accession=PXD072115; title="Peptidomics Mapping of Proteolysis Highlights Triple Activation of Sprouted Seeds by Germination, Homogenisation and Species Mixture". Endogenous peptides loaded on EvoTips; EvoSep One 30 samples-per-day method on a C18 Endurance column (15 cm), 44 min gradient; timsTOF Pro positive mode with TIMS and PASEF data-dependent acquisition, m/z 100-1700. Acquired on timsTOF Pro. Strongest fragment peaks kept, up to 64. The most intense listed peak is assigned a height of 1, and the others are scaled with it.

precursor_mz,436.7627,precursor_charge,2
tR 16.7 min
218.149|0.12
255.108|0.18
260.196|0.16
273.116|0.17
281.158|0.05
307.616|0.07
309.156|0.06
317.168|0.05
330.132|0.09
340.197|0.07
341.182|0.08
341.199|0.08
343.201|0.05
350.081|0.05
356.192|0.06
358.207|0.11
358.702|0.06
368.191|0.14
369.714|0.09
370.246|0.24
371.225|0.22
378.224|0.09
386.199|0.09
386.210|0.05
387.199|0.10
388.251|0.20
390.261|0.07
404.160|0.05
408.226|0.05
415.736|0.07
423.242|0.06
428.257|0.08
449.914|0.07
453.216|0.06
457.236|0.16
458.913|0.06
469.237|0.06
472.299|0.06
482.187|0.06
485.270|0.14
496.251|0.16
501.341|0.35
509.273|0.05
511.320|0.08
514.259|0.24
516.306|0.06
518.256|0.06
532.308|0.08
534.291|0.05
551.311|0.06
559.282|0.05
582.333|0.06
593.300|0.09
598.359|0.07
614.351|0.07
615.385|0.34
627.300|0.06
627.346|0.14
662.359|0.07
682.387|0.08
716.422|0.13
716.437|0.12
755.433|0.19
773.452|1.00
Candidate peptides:
  VGTNIQLK | 99%
Elemental formula: C38H69N11O12
Theoretical neutral mass: 871.5127 Da
Mass error: -2.1 ppm
Intensity explained: 44%
Cleavages seen: 6 of 7
From protein: Myosin-9 isoform X1 (LOC101513296, A0A3Q7YFX4)
Specificity: one end was not made by the enzyme
Residues the ladder does not order: L7-K8
Peak annotations: {"y(7)": 773.452, "y(4)": 501.341, "y(5)": 615.385, "y(3)-18": 370.246, "y(3)-17": 371.225, "y(3)": 388.251, "y(7)-18": 755.433, "y(2)": 260.196, "b(5)": 485.270, "y(6)": 716.437, "y(7)-18(2+)": 378.224, "precursor-17(2+)": 428.257, "y(5)-17": 598.359, "internal NIQ": 356.192}